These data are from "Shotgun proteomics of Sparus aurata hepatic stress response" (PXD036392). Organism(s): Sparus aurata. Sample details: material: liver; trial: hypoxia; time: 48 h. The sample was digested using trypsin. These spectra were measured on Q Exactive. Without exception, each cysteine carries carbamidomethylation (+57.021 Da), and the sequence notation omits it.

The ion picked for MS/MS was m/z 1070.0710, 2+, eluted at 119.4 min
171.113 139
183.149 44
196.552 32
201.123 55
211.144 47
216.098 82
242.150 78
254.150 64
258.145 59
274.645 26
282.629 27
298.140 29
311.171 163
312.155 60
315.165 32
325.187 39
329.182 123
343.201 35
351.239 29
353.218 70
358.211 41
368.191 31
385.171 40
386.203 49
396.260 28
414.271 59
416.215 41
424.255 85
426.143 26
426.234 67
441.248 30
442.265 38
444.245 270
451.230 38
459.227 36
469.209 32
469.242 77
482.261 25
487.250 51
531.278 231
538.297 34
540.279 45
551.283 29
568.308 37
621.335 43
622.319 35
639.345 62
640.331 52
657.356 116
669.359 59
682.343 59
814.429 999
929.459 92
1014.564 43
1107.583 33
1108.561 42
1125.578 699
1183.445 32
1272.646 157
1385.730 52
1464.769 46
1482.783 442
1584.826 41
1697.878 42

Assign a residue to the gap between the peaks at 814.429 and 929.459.
A difference of 115.030 is observed; it matches aspartate (D), residue mass 115.027.

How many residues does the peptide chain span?
Residues: 21.

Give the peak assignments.
y8+ 814.429
y11+ 1125.578
y14+ 1482.783
y4+ 444.245
y5+ 531.278
b4-H2O+ 311.171
y12+ 1272.646
b2+ 171.113
b4+ 329.182
b7+ 657.356
y9+ 929.459
b5-H2O+ 424.255
int(NT) 216.098
b3+ 242.150
y4-H2O+ 426.234
b7-H2O+ 639.345
int(PVD) 312.155
y2-H2O+ 258.145
a5+ 414.271
int(PLFPVD) 669.359
int(SL) 201.123
b7-NH3+ 640.331
y13+ 1385.730
int(ASLN) 386.203
int(PL) 211.144
y14-H2O+ 1464.769
int(PL-CO) 183.149
b10+ 1014.564
y16+ 1697.878
y11-NH3+ 1108.561
int(PLF) 358.211
int(SLNT) 416.215
int(SPAE) 385.171
b5+ 442.265
int(FPVD) 459.227
b6-H2O+ 538.297
int(SLN) 315.165
int(PAE) 298.140

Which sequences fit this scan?
AVASLNTPLFPVDPSVSPAEK
Match probability: 99%
Could also be: n/a

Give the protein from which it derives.
Epoxide hydrolase 2, cytoplasmic (LOC115577027, A0A671Z0Y3), residues 353 to 373.

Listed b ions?
b2, b3, b4, b5, b7 and b10.

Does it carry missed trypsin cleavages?
It has none.